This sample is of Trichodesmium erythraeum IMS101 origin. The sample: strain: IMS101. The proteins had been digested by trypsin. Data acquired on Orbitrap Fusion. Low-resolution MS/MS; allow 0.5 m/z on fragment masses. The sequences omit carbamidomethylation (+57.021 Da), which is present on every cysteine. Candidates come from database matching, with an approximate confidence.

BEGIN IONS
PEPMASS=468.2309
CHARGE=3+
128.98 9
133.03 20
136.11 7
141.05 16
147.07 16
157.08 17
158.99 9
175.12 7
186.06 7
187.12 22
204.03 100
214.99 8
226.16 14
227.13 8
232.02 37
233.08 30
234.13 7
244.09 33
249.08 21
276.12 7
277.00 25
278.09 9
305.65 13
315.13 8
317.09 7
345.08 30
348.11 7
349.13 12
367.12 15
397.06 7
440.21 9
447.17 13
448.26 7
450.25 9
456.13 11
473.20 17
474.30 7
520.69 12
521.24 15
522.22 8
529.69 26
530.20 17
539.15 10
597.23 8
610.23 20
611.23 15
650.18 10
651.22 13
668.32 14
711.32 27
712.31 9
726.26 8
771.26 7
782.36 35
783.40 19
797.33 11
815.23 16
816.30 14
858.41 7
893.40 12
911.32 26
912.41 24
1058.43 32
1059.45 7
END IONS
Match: CAIFEATHGTAPK, probability 0.99
Chemical formula: C61H95N17O19S; Mass error: -0.2 ppm; Explained intensity: 52%; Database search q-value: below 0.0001; Residues the ladder does not order: C1-A2, G9-T10
Fragment matches:
133.03,a1
147.07,y1
204.03,a2
232.02,b2
244.09,y2
305.65,y6^2
315.13,y3
317.09,a3
345.08,b3
397.06,b7^2
447.17,y9-H2O^2
456.13,y9^2 or y5-NH3
473.20,y5
474.30,y5 M+1
529.69,y10^2
610.23,y6
711.32,y7
712.31,y7 M+1
782.36,y8
783.40,y8 M+1
893.40,y9-H2O
911.32,y9
1058.43,y10
1059.45,y10 M+1